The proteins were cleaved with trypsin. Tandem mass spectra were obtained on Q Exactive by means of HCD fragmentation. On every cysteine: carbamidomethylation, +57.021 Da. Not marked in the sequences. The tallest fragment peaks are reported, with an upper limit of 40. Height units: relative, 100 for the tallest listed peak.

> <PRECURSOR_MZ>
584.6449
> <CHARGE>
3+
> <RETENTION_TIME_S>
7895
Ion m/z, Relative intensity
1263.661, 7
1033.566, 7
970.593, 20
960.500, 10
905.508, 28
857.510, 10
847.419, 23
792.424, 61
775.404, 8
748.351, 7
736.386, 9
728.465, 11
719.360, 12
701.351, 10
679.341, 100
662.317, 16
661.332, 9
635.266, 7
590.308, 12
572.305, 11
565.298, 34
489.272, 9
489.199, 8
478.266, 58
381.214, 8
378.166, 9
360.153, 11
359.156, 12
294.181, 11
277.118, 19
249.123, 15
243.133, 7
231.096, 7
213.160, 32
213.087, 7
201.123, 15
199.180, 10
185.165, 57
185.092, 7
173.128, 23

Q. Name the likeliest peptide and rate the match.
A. IVFETEQLLNSPSFK
Certainty: very high, 99%

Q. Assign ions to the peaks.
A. 679.34 is y6, 792.42 is y7, 478.27 is y4, 185.17 is a2, 565.30 is y5, 213.16 is b2, 905.51 is y8, 847.42 is b7, 277.12 is int(FE), 662.32 is y6-NH3, 249.12 is int(FE-CO), 359.16 is int(TEQ), 719.36 is b6, 294.18 is y2, 572.31 is b5-H2O, 360.15 is int(FET-H2O), 701.35 is b6-H2O, 960.50 is b8, 661.33 is y6-H2O, 489.27 is b4, 378.17 is int(FET), 775.40 is y7-NH3, 381.21 is y3, 1033.57 is y9, 231.10 is int(ET), 1263.66 is y11, 185.09 is int(SP), 213.09 is int(ET-H2O)

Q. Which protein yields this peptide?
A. Probable S-adenosylmethionine synthase (mat, O67275), residues 175 to 189.

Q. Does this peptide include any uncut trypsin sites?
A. Missed cleavages: none.

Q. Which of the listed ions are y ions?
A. y2, y3, y4, y5, y6, y7, y8, y9 and y11.

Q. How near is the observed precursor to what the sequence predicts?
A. We calculate m/z 584.6453, so the error is -0.7 ppm.